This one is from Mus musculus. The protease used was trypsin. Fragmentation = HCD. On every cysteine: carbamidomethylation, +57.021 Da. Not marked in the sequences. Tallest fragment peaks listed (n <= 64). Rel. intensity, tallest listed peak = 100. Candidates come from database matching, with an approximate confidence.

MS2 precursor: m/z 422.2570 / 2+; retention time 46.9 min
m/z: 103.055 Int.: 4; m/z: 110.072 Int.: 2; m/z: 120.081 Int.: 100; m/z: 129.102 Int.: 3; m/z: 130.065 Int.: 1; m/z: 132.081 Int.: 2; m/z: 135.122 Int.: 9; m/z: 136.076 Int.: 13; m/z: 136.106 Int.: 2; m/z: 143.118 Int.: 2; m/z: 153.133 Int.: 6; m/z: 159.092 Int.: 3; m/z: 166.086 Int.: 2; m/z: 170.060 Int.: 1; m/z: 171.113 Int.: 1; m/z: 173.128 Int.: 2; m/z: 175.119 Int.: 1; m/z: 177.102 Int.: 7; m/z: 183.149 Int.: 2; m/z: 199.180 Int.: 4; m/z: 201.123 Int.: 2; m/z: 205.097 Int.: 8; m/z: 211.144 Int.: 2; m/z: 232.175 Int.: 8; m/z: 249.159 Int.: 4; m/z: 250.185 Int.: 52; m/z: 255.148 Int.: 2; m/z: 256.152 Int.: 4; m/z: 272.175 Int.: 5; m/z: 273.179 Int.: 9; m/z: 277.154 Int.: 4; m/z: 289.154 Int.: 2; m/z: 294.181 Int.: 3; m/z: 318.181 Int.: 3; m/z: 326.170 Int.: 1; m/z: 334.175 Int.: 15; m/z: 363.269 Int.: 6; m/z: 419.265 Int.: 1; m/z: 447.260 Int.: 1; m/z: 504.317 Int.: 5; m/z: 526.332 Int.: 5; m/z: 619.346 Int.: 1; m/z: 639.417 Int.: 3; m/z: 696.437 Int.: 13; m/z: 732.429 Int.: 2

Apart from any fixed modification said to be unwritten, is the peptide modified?
Yes. Present: a heavy SILAC label on K7.

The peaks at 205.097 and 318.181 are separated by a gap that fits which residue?
Gap 113.084: leucine or isoleucine (L/I), residue mass 113.084.

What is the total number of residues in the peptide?
7 residues in total.

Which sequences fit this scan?
  FGLYLPK[+6.0201] (99%)

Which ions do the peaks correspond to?
  120.081 imm F
  250.185 y2+
  334.175 internal GLY
  696.437 y6+
  136.076 imm Y
  135.122 y1-H2O+
  232.175 y2-H2O+
  205.097 b2+
  177.102 a2+
  363.269 y3+
  153.133 y1+
  526.332 y4+
  277.154 internal LY
  249.159 internal LY-CO
  639.417 y5+
  318.181 b3+
  143.118 internal GL-CO
  136.106 y1-NH3+
  211.144 internal LP
  183.149 internal LP-CO
  447.260 internal GLYL
  171.113 internal GL